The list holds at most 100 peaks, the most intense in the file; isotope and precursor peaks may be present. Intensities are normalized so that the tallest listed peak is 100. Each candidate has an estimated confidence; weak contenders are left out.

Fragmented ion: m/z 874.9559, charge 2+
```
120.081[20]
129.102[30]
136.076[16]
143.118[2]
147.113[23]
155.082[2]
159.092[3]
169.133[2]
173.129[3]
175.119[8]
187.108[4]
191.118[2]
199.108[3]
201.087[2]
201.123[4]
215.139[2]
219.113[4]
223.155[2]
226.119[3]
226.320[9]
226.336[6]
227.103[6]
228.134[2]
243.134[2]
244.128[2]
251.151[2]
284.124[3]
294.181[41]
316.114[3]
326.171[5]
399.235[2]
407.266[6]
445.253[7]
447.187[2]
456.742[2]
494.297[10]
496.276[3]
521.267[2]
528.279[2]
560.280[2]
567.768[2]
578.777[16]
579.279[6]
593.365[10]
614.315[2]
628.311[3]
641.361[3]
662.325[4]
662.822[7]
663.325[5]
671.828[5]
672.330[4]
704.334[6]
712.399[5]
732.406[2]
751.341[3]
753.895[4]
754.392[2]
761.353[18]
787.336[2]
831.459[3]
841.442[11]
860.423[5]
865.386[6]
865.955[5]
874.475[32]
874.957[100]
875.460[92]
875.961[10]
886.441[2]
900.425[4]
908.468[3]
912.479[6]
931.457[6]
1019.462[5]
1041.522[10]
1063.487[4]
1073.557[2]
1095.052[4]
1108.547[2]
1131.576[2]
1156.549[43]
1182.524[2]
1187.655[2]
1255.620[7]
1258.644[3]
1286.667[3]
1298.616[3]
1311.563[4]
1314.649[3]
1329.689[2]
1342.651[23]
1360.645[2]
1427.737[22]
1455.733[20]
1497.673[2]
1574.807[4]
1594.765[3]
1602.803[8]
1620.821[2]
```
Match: IERELAEAEDVSIFK
Assignment confidence: near certain, 99%
Calculated monoisotopic mass: 1747.8992 Da
Mass error: -1.1 ppm
Intensity explained: 71%
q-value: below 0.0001
Assigned peaks: imm F = 120.081, y1-H2O = 129.102, y1 = 147.113, internal SI-CO = 173.129, internal VS = 187.108, internal AE = 201.087, internal SI = 201.123, a2 = 215.139, b2 = 243.134, y2 = 294.181, internal AED = 316.114, b3 = 399.235, y3 = 407.266, b8++ = 456.742, y4 = 494.297, b9++ = 521.267, b4 = 528.279, b10++ = 578.777, b10++ iso1 = 579.279, y5 = 593.365, b11++ = 628.311, b5 = 641.361, b12-H2O++ = 662.822, b12-H2O++ iso1 = 663.325, b12++ = 671.828, b12++ iso1 = 672.330, b6 = 712.399, y13++ = 753.895, y13++ iso1 = 754.392, b7 = 841.442, prec-H2O++ = 865.955, prec++ = 874.957, prec++ iso1 = 875.460, prec++ iso2 = 875.961, y8 = 908.468, b8 = 912.479, b9 = 1041.522, y10 = 1108.547, b10 = 1156.549, b11 = 1255.620, a12 = 1314.649, b12 = 1342.651, a13 = 1427.737, b13 = 1455.733, a14 = 1574.807, b14 = 1602.803
Probable co-eluting peptide: KC[Carbamidomethyl]FSIDNPGYEPEVVAVHPGGDTVAVGGSDGNVR, charge 4, m/z 875.67; its peaks: y1 = 175.119, y4 = 445.253, y5 = 560.280, y7 = 704.334, b6 = 751.341, y8 = 761.353, y9 = 860.423, b7 = 865.386, y10 = 931.457, b9 = 1019.462, y12 = 1131.576, b10 = 1182.524, b11 = 1311.563, y15 = 1360.645, y17 = 1594.765

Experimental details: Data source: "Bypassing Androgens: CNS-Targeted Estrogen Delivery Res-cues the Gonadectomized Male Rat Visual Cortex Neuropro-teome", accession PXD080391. The sample derives from Rattus norvegicus. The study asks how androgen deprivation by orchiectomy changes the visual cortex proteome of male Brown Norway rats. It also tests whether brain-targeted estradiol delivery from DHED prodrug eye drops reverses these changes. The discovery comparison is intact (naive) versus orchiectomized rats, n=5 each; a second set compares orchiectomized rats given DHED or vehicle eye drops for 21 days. Sample conditions: strain: Brown Norway; material: visual cortex; treatment: orchiectomy. The digest was prepared with trypsin. Data were collected on Orbitrap Exploris 480.